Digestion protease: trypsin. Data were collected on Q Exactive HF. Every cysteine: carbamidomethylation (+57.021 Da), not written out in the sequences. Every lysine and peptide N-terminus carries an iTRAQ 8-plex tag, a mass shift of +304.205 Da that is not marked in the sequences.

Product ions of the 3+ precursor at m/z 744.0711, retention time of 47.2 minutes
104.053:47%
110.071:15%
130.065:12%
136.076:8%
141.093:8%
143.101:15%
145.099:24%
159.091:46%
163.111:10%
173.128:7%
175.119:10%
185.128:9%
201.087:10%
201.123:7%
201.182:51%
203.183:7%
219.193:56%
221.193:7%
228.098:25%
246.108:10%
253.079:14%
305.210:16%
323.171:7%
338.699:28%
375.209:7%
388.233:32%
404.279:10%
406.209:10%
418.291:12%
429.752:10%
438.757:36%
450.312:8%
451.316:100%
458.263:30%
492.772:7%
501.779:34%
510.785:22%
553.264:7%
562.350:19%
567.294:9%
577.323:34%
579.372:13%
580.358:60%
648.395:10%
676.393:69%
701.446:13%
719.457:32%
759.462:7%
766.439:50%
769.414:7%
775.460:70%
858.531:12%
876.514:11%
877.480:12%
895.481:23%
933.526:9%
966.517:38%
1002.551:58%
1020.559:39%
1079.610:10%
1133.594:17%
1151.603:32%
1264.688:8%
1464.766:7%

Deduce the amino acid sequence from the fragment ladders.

Neutral precursor mass: 2229.191 Da, from m/z 744.0711 at charge 3+.

Stepping through the y ions from the C-terminus, beginning from water plus a proton (19.018):
y1 451.316: +432.298 = K(+304.21)
y2 580.358: +129.042 = E
y3 766.439: +186.081 = W
y4 895.481: +129.042 = E
y5 966.517: +71.036 = A
y6 1079.610: +113.093 = L/I
Final y -> MH+: 1150.59 = a gap that this step does not resolve

With a proton (1.007) as the starting point, the b ladder from the N-terminus reads:
b(n) 577.323: +576.316 = a gap that this step does not resolve
b(n) 676.393: +99.070 = V
b(n) 775.460: +99.067 = V
b(n) 876.514: +101.054 = T
b(n) 933.526: +57.012 = G
b(n) 1020.559: +87.033 = S
b(n) 1151.603: +131.044 = M
b(n) 1264.688: +113.085 = L/I
b(n) 1464.766: +200.078 = a gap that may be A + E (this step gives no order)
Beyond the last b ion, up to the whole peptide (MH+, less water): 747.42 = a gap that this step does not resolve

The steps fix <gap 576.316>VVTGSMLAEWEK, where a mass stands for residues that they leave open. L stands for leucine or isoleucine, which have the same mass.

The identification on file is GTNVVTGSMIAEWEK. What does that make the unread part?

(+304.21)-GTN weighs 576.317, for the gap of 576.316.
Its calculated mass is 2229.192 Da, and the precursor gives 2229.191.

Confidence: 99%
Annotation: 104.053 M immonium; 159.091 W immonium; 173.128 internal VT-28; 185.128 internal IA; 201.087 internal AE; 201.123 internal VT; 228.098 internal TGS-18; 246.108 internal TGS; 305.210 tag ion; 375.209 y3-17(2+); 451.316 y1; 562.350 y2-18; 577.323 b3; 580.358 y2; 648.395 a4; 676.393 b4; 766.439 y3; 775.460 b5; 876.514 b6; 877.480 y4-18; 895.481 y4; 933.526 b7; 966.517 y5; 1002.551 b8-18; 1020.559 b8; 1079.610 y6; 1133.594 b9-18; 1151.603 b9; 1264.688 b10; 1464.766 b12